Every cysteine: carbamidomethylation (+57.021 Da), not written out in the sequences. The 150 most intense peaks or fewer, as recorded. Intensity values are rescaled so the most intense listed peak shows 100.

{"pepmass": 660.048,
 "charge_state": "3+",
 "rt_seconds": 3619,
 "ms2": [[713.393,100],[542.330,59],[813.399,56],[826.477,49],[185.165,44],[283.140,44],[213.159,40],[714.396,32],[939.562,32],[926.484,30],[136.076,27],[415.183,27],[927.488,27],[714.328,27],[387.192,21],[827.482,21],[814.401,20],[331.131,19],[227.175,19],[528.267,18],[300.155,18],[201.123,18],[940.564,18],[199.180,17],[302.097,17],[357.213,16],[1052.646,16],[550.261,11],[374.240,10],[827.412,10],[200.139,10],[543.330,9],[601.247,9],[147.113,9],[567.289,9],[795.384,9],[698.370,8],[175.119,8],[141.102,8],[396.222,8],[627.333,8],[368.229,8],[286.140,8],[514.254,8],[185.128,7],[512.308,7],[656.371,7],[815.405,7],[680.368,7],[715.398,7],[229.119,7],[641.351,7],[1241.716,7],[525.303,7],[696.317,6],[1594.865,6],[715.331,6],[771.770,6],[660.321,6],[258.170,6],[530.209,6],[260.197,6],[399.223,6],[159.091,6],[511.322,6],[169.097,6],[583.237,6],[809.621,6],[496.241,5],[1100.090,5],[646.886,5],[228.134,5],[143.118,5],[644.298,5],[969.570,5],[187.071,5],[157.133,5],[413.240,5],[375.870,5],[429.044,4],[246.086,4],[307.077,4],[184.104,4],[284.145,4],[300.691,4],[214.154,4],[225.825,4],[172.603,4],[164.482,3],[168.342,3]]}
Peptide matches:
#1 VLADDLADIILIGNPANIK: tentative, 50%
#2 VLADDIADIILIGNPANIK: tentative, 50%
The I/L forms fit the peaks equally well.
Ion assignments, assuming the first: 141.10 = int. PA-CO; 147.11 = y1; 157.13 = int. LA-CO; 169.10 = int. PA; 185.13 = int. LA; 185.17 = a2; 187.07 = int. AD; 199.18 = int. II-CO; 200.14 = int. NI-CO; 201.12 = int. DL-CO; 213.16 = b2; 227.18 = int. II; 228.13 = int. NI; 229.12 = int. DL; 260.20 = y2; 283.14 = int. NPA; 284.15 = int. NPA isotope; 300.16 = int. LAD; 302.10 = int. ADD; 357.21 = y3-NH3; 374.24 = y3; 396.22 = int. PANI; 399.22 = b4; 413.24 = int. LADI; 415.18 = int. LADD; 496.24 = b5-H2O; 514.25 = b5; 525.30 = y5-NH3; 542.33 = y5; 543.33 = y5 isotope; 627.33 = b6; 656.37 = y6; 680.37 = b7-H2O; 698.37 = b7; 713.39 = y7; 714.40 = y7 isotope; 715.40 = y7 2nd isotope; 795.38 = b8-H2O; 813.40 = b8; 814.40 = b8 isotope; 815.41 = b8 2nd isotope; 826.48 = y8; 827.48 = y8 isotope; 926.48 = b9; 927.49 = b9 isotope; 939.56 = y9; 940.56 = y9 isotope; 1052.65 = y10

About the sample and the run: Digest: trypsin. Recorded with HCD fragmentation (instrument: Q Exactive).